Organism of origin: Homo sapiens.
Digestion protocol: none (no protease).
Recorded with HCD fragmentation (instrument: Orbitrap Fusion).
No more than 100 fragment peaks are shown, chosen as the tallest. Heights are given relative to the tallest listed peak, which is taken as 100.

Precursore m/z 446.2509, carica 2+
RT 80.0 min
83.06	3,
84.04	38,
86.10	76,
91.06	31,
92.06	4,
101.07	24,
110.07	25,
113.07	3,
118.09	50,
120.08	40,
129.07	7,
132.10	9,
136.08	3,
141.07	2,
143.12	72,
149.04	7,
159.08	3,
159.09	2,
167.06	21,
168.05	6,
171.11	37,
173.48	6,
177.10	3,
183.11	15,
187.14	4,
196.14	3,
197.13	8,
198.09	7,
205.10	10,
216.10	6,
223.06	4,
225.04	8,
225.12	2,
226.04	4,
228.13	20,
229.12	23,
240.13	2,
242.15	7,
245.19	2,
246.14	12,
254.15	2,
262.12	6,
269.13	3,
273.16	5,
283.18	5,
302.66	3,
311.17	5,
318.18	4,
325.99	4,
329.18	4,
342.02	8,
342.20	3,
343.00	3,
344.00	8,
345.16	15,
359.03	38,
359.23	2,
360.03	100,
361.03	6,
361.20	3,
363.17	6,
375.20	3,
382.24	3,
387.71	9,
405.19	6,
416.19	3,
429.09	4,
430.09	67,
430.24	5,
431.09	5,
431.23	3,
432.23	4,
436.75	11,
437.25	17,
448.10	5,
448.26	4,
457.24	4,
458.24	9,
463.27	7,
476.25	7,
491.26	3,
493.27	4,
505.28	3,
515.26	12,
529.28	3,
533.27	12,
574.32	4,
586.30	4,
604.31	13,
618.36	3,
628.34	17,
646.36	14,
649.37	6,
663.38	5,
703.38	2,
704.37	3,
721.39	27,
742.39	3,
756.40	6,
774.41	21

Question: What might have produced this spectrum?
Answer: AVFGGTLQV
Assignment confidence: near certain

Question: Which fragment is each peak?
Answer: [(84.04, "Imm-Q-NH3"), (86.10, "Imm-L/I"), (101.07, "Imm-Q"), (118.09, "y1"), (120.08, "Imm-F"), (143.12, "a2"), (171.11, "b2"), (198.09, "int. GGT-H2O"), (216.10, "int. GGT"), (228.13, "y2-H2O"), (229.12, "y2-NH3"), (246.14, "y2"), (262.12, "int. FGG"), (318.18, "b3"), (329.18, "int. GGTL"), (342.20, "y3-NH3"), (359.23, "y3"), (363.17, "int. FGGT"), (375.20, "b4"), (432.23, "b5"), (505.28, "a6"), (515.26, "b6-H2O"), (533.27, "b6"), (574.32, "y6"), (618.36, "a7"), (628.34, "b7-H2O"), (646.36, "b7"), (703.38, "y7-H2O"), (704.37, "y7-NH3"), (721.39, "y7"), (756.40, "b8-H2O"), (774.41, "b8")]

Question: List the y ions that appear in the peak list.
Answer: y1, y2, y3, y6 and y7.